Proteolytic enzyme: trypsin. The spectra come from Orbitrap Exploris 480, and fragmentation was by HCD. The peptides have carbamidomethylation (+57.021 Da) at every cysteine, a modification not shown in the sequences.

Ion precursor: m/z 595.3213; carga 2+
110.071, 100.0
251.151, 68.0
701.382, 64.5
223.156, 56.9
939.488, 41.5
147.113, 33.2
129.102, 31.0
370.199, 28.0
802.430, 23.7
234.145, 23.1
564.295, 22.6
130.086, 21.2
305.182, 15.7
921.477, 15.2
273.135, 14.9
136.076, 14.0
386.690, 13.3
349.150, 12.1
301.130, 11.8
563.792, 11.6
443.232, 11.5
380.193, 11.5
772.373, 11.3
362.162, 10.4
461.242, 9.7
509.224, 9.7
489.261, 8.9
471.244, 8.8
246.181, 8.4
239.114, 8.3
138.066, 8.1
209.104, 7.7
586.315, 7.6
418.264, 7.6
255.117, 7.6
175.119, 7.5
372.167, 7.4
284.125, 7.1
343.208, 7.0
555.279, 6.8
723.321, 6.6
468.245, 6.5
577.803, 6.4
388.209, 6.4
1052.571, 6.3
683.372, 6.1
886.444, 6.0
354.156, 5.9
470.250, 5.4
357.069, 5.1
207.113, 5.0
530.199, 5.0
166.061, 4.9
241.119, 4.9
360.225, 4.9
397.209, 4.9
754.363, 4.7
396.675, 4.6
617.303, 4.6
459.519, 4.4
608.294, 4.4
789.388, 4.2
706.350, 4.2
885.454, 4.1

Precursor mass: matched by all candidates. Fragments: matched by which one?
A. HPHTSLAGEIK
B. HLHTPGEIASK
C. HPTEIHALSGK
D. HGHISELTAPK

B, HLHTPGEIASK. How many b and y ions does each candidate match? 2 for A, 17 for B, 2 for C and 2 for D.

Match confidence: near certain, 99%
Peak identities:
110.071	imm. H
129.102	y1-H2O
130.086	y1-NH3
147.113	y1
223.156	a2
234.145	y2
239.114	HT internal
251.151	b2
284.125	PGE internal
305.182	y3
370.199	b3-H2O
386.690	b7 2+
388.209	b3
397.209	PGEI internal
418.264	y4
443.232	b8 2+
461.242	y9-H2O 2+
468.245	PGEIA internal
470.250	y9 2+
471.244	b4-H2O
489.261	b4
555.279	PGEIAS internal
586.315	b5
683.372	y7-H2O
701.382	y7
754.363	b7-H2O
772.373	b7
802.430	y8
885.454	b8
921.477	y9-H2O
939.488	y9
1052.571	y10